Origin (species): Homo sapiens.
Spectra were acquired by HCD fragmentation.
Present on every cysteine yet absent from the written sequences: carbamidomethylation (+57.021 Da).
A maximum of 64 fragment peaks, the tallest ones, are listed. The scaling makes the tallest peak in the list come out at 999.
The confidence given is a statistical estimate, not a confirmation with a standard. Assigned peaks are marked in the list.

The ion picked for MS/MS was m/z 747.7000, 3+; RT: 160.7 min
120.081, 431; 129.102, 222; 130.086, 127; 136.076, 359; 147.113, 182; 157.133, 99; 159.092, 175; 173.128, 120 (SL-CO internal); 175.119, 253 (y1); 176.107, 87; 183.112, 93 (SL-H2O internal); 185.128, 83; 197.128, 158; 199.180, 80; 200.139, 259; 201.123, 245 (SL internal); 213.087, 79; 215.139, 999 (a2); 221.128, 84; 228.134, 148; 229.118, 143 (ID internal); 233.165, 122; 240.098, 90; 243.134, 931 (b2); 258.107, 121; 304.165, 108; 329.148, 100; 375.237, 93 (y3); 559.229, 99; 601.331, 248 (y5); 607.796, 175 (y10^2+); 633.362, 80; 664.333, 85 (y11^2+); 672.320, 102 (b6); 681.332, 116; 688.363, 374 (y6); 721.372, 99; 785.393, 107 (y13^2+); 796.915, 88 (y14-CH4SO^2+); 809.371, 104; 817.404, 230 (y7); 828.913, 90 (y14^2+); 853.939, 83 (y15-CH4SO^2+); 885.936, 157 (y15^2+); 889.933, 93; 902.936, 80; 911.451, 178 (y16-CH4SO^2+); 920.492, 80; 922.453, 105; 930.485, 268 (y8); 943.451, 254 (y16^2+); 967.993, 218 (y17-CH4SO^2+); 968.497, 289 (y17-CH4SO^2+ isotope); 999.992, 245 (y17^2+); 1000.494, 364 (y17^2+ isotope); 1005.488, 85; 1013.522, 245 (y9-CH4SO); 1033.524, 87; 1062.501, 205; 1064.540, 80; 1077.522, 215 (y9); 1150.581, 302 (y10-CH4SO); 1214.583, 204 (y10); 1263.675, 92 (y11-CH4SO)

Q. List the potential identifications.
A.
- LEIDNSELLHM(+15.99)LESPESLR (prob. 90%)